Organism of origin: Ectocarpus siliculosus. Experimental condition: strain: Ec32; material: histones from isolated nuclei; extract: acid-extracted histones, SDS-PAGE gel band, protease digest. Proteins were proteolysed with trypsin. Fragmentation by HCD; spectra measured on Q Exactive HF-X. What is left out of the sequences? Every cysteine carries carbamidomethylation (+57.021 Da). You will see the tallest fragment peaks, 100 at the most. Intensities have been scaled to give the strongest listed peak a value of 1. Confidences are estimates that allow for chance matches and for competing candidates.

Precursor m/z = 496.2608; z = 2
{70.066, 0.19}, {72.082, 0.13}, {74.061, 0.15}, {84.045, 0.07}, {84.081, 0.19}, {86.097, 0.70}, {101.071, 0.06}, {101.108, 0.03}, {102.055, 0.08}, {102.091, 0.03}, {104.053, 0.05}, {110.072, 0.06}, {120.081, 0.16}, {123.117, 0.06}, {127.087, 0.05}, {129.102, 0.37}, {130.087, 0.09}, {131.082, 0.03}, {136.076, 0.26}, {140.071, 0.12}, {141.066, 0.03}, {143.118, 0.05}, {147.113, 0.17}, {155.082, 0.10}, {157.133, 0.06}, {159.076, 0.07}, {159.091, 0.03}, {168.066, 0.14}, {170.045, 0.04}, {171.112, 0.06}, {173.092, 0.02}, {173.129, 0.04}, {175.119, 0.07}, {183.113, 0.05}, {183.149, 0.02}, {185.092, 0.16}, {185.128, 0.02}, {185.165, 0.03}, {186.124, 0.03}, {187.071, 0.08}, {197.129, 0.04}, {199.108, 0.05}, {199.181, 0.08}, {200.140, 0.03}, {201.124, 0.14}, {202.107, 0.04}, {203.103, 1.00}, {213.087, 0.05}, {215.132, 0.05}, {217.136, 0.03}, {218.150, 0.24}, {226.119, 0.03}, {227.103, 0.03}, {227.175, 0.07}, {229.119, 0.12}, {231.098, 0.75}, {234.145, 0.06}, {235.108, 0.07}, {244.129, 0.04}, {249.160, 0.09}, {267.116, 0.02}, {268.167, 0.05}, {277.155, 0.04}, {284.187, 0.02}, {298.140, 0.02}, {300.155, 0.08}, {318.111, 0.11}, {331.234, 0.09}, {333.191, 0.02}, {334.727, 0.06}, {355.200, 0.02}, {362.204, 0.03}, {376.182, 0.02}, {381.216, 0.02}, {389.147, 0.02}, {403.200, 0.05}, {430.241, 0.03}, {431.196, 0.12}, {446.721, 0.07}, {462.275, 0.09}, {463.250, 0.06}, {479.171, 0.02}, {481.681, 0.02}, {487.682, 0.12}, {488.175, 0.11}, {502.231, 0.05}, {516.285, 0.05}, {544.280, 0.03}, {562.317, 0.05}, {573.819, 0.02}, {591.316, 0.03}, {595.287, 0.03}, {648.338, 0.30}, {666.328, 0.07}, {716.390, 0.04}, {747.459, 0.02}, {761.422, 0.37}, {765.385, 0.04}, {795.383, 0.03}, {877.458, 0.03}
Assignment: TELGEMIAK 99%
PTMs: none
Elemental formula: C42H74N10O15S
Theoretical neutral mass: 990.5056 Da
Error: +1.5 ppm
Matched intensity: 59%
Bonds covered: 7 of 8
Protein match: 40S ribosomal protein S24 (Esi_0002_0192, D7FQ68)
Residues: 38-46
Annotation:
74.06,a1
84.05,imm E-H2O
84.08,imm K-NH3
86.10,imm L/I
101.11,imm K
102.06,imm E
104.05,imm M
129.10,y1-H2O
130.09,y1-NH3
143.12,int(LG-CO)
147.11,y1
157.13,int(IA-CO)
159.08,int(GE-CO)
171.11,int(LG)
185.13,int(IA)
187.07,int(GE)
200.14,y2-H2O
201.12,y2-NH3
203.10,a2
213.09,b2-H2O
218.15,y2
231.10,b2
300.16,int(ELG)
318.11,int(GEM)
331.23,y3
381.22,y7++
431.20,int(LGEM)
462.28,y4
591.32,y5
648.34,y6
761.42,y7